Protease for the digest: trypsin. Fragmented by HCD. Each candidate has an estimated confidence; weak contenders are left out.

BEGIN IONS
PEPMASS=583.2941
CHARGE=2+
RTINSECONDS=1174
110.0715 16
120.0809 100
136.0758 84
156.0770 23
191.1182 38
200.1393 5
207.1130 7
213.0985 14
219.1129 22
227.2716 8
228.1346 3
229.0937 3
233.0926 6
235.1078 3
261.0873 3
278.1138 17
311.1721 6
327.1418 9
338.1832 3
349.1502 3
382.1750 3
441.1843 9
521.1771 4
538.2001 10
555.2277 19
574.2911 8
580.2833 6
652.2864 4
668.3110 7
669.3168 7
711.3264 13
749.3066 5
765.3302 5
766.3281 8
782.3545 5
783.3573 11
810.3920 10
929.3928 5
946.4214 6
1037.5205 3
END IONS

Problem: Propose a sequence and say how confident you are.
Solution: QGGLVMQNYR
Probability correct: 0.99

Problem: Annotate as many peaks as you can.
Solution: 136.0758: imm Y | 228.1346: internal-GGL | 338.1832: y2 | 574.2911: precursor-18(2+) | 580.2833: y4 | 711.3264: y5 | 810.3920: y6 | 1037.5205: y9

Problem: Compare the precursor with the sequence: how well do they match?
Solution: The calculated m/z is 583.2928, so the error is +2.3 ppm.

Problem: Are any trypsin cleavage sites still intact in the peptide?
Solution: No site was missed.